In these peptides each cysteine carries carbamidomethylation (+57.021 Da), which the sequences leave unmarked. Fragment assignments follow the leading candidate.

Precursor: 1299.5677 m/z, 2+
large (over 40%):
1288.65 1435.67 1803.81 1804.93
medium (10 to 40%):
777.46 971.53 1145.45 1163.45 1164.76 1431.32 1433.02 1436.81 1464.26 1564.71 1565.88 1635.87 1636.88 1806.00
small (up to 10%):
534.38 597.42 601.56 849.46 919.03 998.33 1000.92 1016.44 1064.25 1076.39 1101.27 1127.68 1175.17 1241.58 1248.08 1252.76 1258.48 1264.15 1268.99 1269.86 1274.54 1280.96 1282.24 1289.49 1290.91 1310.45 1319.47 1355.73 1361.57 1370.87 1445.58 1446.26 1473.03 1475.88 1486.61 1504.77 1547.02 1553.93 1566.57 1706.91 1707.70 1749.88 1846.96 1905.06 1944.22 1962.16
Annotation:
534.38 y4
849.46 y7 +DEA
1076.39 y9 +QV
1288.65 y11 +PD
1435.67 y12 +F
1564.71 y13 +E
1635.87 y14 +A
1706.91 y15 +A
1803.81 y16 +P
1905.06 y17 +T
1962.16 y18 +G
1163.45 b11
1310.45 b12 +F
1749.88 b16
777.46 b7-H2O
1016.44 b10-H2O
1145.45 b11-H2O
1504.77 b14-H2O
1846.96 b17-H2O
1290.91 prec-H2O(2+)
1289.49 y11 13C
1436.81 y12 13C
1565.88 y13 13C
1636.88 y14 13C
1804.93 y16 13C
Peptide call: YSQEEGTPAAEFPDQVDEAVMER, near certain
Molecular formula: C110H164N28O43S
Intensity explained: 62%
Bond coverage: 11 of 22
Observed mass: 2597.121 Da
Order taken from the database: Y1-E5, P13-D14, Q15-V16, D17-A19, V20-R23

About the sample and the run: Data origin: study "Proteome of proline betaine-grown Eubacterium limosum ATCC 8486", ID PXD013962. The biological source of the sample is Eubacterium limosum. Experimental condition: strain: ATCC 8486; material: cells; medium: defined medium with 50 mM proline betaine; treatment: growth substrate proline betaine. The protease here was trypsin. Source instrument: Orbitrap Fusion. MS2 resolution: low (0.5 m/z tolerance).